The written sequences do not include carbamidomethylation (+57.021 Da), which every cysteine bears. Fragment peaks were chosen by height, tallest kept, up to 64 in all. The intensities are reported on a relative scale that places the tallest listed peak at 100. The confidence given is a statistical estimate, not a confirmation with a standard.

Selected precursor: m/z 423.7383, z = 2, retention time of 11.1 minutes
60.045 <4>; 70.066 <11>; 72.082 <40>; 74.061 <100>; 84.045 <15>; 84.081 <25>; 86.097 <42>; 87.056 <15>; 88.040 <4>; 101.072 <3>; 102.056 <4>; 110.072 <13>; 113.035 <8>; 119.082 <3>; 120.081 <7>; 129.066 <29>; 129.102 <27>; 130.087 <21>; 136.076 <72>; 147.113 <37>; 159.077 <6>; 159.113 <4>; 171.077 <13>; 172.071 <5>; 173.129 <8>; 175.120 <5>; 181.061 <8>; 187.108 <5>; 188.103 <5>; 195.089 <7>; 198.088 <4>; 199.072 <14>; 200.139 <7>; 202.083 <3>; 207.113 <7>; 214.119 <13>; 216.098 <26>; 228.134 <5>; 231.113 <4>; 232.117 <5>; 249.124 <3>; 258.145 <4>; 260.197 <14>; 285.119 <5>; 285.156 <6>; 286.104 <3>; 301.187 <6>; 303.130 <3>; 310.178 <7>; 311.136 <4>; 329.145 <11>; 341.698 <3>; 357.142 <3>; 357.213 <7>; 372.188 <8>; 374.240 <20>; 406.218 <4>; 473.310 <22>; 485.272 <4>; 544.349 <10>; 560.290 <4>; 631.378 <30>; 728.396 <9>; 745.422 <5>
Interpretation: TNSAVNLK, 0.99
Elemental formula: C35H63N11O13 | Bonds covered: 7 of 7 | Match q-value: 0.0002 | Neutral mass: 845.462 Da
Ion assignments:
60.045 <4> (imm(S)); 70.066 <11> (n/a); 72.082 <40> (imm(V)); 74.061 <100> (a1); 84.045 <15> (n/a); 84.081 <25> (imm(K-NH3)); 86.097 <42> (imm(L/I)); 87.056 <15> (imm(N)); 88.040 <4> (n/a); 101.072 <3> (n/a); 102.056 <4> (n/a); 110.072 <13> (n/a); 113.035 <8> (n/a); 119.082 <3> (n/a); 120.081 <7> (n/a); 129.066 <29> (n/a); 129.102 <27> (y1-H2O); 130.087 <21> (y1-NH3); 136.076 <72> (n/a); 147.113 <37> (y1); 159.077 <6> (int(SA)); 159.113 <4> (n/a); 171.077 <13> (n/a); 172.071 <5> (n/a); 173.129 <8> (n/a); 175.120 <5> (n/a); 181.061 <8> (n/a); 187.108 <5> (n/a); 188.103 <5> (a2); 195.089 <7> (n/a); 198.088 <4> (b2-H2O); 199.072 <14> (b2-NH3); 200.139 <7> (int(NL-CO)); 202.083 <3> (int(NS)); 207.113 <7> (n/a); 214.119 <13> (int(VN)); 216.098 <26> (b2); 228.134 <5> (int(NL)); 231.113 <4> (n/a); 232.117 <5> (n/a); 249.124 <3> (n/a); 258.145 <4> (int(SAV)); 260.197 <14> (y2); 285.119 <5> (b3-H2O); 285.156 <6> (int(AVN)); 286.104 <3> (b3-NH3); 301.187 <6> (n/a); 303.130 <3> (b3); 310.178 <7> (n/a); 311.136 <4> (n/a); 329.145 <11> (n/a); 341.698 <3> (n/a); 357.142 <3> (b4-NH3); 357.213 <7> (y3-NH3); 372.188 <8> (int(NSAV)); 374.240 <20> (y3); 406.218 <4> (n/a); 473.310 <22> (y4); 485.272 <4> (n/a); 544.349 <10> (y5); 560.290 <4> (n/a); 631.378 <30> (y6); 728.396 <9> (y7-NH3); 745.422 <5> (y7)

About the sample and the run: The digesting enzyme was trypsin. The experiment used HCD for fragmentation.